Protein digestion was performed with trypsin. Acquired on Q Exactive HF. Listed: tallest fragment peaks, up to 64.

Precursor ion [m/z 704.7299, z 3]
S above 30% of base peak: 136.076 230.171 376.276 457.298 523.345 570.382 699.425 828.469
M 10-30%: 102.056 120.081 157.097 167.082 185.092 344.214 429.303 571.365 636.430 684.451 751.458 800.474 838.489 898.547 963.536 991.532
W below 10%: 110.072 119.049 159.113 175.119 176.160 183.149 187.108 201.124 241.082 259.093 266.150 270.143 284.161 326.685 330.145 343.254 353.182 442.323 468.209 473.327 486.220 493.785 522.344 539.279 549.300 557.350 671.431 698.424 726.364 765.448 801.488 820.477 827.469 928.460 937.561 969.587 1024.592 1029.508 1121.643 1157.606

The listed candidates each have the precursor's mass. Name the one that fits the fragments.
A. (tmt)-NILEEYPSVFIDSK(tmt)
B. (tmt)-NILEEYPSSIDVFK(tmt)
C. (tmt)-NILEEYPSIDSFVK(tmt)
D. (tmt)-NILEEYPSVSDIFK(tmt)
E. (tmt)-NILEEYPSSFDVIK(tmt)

D, i.e. (tmt)-NILEEYPSVSDIFK(tmt).

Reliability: firm
Peak labels: 102.056: imm E | 120.081: imm F | 136.076: imm Y | 157.097: internal PS-CO | 159.113: internal SV-CO | 167.082: internal PS-H2O | 185.092: internal PS | 187.108: internal SV | 230.171: tag ion | 241.082: internal EE-H2O | 259.093: internal EE | 266.150: internal PSV-H2O | 284.161: internal PSV | 344.214: b1 | 376.276: y1 | 429.303: a2 | 457.298: b2 | 486.220: internal PSVSD | 523.345: y2 | 570.382: b3 | 636.430: y3 | 671.431: a4 | 699.425: b4 | 751.458: y4 | 800.474: a5 | 820.477: y5-H2O | 828.469: b5 | 838.489: y5 | 937.561: y6 | 963.536: a6 | 991.532: b6 | 1024.592: y7 | 1121.643: y8 | 1157.606: b8-H2O
Another precursor seems to contribute: (tmt)-IVEIVDAITTTAQSHQR (3+), giving 175.119: y1 | 442.323: b2 | 571.365: b3 | 684.451: b4 | 726.364: y6 | 898.547: b6 | 928.460: y8 | 969.587: b7 | 1029.508: y9